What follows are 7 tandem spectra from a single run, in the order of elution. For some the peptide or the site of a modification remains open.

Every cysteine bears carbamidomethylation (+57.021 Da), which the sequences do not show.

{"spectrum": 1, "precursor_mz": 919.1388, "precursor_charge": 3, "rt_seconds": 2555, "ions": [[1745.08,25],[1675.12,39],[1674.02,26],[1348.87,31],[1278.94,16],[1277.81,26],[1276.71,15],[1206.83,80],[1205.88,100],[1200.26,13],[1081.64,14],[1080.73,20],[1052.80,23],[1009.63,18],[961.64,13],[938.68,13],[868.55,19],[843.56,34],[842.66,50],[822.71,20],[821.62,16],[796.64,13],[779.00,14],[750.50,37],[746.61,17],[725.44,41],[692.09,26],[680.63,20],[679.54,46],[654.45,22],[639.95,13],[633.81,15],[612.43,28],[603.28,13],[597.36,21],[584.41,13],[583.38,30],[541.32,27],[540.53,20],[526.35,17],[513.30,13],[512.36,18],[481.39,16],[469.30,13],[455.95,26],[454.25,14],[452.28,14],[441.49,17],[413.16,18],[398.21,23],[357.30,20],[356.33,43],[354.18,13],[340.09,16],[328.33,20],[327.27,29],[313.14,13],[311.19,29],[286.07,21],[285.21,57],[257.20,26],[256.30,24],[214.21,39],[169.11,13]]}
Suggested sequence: no peptide assigned

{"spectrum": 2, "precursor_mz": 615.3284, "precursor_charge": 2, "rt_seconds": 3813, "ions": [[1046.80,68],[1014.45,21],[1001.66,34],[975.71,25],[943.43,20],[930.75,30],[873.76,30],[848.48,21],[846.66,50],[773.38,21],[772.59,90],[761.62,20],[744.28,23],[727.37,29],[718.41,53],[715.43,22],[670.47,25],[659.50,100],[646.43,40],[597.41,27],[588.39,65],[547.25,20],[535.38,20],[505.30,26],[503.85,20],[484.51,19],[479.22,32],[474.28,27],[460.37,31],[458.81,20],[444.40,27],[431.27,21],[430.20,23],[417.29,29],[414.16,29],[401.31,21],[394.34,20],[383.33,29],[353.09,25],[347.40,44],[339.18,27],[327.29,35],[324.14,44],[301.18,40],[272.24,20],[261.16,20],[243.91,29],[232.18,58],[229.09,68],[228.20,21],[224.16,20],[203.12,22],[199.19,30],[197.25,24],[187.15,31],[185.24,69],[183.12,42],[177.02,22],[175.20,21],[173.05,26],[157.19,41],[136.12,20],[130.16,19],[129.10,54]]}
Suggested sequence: LDAGTLAQLN(+0.98)GR (99%)
Mods: deamidation on N10 | Formula: C51H88N16O19 | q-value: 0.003
Assigned peaks: 157.19 = y1-H2O, 175.20 = y1, 229.09 = b2, 232.18 = y2, 272.24 = a3, 339.18 = b4-H2O, 347.40 = y3, 460.37 = y4, 588.39 = y5, 659.50 = y6, 772.59 = y7, 873.76 = y8, 930.75 = y9, 1001.66 = y10

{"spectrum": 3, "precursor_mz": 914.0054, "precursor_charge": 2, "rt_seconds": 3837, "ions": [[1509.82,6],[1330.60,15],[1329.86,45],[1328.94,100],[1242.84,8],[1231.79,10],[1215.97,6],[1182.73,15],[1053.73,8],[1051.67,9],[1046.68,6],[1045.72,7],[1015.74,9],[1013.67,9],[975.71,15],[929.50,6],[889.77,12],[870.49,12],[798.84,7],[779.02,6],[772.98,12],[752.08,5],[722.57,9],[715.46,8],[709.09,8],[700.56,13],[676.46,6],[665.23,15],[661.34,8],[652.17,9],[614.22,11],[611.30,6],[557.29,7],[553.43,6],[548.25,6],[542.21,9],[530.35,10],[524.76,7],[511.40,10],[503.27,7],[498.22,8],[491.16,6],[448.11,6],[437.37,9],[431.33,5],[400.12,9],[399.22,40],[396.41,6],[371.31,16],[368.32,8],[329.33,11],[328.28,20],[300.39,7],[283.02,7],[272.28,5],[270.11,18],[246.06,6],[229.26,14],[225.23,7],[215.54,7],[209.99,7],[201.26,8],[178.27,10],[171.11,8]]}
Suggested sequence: AVVEVPANASGTVQSVAVK picked at isotope +1 (99%)
Mods: none | Formula: C79H136N22O27 | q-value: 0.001
Assigned peaks: 171.11 = b2, 229.26 = y2-NH3, 246.06 = y2, 270.11 = b3, 300.39 = y3-NH3, 371.31 = a4, 399.22 = b4, 400.12 = b4 isotope, 498.22 = b5, 503.27 = y5, 665.23 = y14++, 779.02 = y16++, 975.71 = y10, 1231.79 = y13, 1328.94 = y14, 1329.86 = y14 isotope, 1509.82 = b16

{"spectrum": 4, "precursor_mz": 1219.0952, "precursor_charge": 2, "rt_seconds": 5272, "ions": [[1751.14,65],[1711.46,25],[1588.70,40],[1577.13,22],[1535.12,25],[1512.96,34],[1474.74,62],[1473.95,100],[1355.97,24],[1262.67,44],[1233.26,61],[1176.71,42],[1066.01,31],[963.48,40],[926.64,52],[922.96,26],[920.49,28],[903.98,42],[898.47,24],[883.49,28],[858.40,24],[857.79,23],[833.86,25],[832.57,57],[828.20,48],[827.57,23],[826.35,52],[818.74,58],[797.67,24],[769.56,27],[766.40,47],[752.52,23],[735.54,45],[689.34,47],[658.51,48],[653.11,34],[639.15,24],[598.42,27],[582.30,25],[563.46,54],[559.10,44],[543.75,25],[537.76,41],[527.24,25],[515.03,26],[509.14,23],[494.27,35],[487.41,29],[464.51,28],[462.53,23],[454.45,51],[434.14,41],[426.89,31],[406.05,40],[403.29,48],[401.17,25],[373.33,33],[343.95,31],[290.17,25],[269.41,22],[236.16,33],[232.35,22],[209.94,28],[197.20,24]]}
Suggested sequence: TSAQNIAYNPDTGVTAPFANLDR picked at isotope +1 (40%)
Assigned peaks: 232.35 = a3, 290.17 = y2, 403.29 = y3, 598.42 = b6-NH3, 658.51 = a7, 689.34 = y13++, 735.54 = y6, 832.57 = y7, 963.48 = b9, 1473.95 = y14, 1751.14 = y16

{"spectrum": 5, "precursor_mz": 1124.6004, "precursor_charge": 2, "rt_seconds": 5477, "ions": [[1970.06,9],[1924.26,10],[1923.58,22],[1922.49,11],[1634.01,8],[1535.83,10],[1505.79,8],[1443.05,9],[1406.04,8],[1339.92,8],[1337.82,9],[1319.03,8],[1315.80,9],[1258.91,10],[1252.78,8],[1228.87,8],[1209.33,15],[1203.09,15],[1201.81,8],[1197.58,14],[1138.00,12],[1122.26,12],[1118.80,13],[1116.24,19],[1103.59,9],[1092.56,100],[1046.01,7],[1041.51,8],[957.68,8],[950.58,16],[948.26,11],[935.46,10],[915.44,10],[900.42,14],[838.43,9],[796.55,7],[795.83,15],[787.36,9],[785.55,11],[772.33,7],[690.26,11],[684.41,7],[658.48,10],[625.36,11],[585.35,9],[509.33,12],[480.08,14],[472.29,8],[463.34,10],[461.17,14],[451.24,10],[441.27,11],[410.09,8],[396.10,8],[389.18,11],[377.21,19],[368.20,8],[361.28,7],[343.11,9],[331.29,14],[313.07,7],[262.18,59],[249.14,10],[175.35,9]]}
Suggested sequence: none found

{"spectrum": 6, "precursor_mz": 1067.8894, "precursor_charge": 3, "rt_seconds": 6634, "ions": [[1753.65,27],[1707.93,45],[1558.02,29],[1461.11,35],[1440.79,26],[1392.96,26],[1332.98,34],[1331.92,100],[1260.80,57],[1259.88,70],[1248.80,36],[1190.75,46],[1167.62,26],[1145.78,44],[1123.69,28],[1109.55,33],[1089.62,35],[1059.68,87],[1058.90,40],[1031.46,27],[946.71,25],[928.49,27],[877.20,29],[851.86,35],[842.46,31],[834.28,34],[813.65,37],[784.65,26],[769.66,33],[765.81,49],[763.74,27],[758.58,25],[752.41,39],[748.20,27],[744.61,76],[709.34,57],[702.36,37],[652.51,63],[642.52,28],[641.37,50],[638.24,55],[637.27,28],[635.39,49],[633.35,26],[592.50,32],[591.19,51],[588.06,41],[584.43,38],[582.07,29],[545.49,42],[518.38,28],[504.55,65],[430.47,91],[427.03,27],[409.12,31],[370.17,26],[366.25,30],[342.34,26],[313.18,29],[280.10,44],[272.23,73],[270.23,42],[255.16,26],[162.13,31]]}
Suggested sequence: IVILPHQDLCPDGAVLEAN(+0.98)SGETILDAALR (50%); IVILPHQ(+0.98)DLCPDGAVLEANSGETILDAALR (15%)
The peaks do not settle the modification site.
Assigned peaks for the leading candidate: 342.34 = y3-NH3, 430.47 = y4, 545.49 = y5, 765.81 = b14++, 784.65 = b7-NH3, 1058.90 = y10, 1145.78 = y11, 1260.80 = y12, 1331.92 = y13, 1332.98 = y13 isotope, 1440.79 = b13-H2O

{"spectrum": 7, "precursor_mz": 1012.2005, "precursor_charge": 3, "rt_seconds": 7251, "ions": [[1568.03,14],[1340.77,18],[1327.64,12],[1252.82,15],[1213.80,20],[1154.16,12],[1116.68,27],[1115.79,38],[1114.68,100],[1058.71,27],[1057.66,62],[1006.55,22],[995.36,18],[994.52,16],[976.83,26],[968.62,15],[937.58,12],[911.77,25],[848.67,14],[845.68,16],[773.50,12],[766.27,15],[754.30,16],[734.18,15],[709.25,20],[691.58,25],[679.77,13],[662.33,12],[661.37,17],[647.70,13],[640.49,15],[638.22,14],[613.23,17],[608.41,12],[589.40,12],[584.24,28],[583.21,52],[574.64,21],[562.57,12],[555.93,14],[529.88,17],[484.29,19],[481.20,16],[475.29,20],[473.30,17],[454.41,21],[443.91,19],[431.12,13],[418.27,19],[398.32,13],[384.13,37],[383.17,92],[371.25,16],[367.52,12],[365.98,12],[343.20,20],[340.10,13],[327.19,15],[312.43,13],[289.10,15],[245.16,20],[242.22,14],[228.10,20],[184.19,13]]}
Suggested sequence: IGSLLQQEAALQEVVQLVGPDALQDNER picked at isotope +1 (90%)
Mods: none | Formula: C130H217N37O46 | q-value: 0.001
Assigned peaks: 371.25 = b4, 418.27 = y3, 484.29 = b5, 661.37 = y5, 845.68 = y7 or b16-H2O++, 1057.66 = y9, 1058.71 = y9 isotope, 1114.68 = y10, 1115.79 = y10 isotope, 1213.80 = y11, 1252.82 = b12

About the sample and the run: The protein sample was treated with trypsin for digestion. Peptide fragmentation: HCD. The fragment scans are low resolution (about ±0.5 m/z).